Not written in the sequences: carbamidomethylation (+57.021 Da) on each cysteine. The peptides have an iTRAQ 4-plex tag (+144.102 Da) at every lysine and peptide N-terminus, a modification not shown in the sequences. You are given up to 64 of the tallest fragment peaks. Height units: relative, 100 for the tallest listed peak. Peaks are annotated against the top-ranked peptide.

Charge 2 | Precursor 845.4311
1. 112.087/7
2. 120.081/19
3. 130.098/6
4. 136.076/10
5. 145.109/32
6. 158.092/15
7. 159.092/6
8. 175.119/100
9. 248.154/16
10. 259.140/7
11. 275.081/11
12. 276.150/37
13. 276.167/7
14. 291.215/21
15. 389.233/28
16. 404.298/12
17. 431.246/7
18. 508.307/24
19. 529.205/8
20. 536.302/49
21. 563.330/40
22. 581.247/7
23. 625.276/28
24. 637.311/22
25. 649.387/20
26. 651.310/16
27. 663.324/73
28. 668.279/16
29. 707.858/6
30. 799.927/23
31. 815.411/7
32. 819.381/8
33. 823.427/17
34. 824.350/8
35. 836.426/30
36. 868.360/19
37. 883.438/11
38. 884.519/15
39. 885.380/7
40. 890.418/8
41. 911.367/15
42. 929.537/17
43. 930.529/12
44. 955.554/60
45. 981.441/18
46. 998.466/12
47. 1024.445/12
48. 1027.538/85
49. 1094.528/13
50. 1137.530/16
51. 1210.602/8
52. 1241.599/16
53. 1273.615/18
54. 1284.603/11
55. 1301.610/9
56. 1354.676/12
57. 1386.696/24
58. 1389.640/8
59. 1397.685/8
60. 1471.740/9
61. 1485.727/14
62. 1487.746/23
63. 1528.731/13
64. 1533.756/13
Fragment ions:
y1: 175.119
y2: 276.167
y6: 663.324
y13^2: 707.858
b1: 276.150
b2: 389.233
b3: 536.302
b4: 649.387
b8: 1027.538
b11: 1301.610
y1-NH3: 158.092
y2-NH3: 259.140
y9-NH3: 911.367
y10-NH3: 1024.445
y11-NH3: 1137.530
y12-NH3: 1284.603
y13-NH3: 1397.685
a1: 248.154
a3: 508.307
a11: 1273.615
precursor-H2O^2: 836.426
internal GGC: 275.081
imm R-NH3: 112.087
imm F: 120.081
whole tag: 145.109
Top hit: MLFLLGADGGCITR and a sodium ion in place of a proton (+21.982 Da), position not fixed by the fragments
Est. probability: 0.90
Organism: Mus musculus

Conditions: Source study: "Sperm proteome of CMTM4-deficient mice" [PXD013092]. The sample originates from Mus musculus. The peptides come from proteins digested with trypsin. Measurements were performed with Q Exactive as the instrument.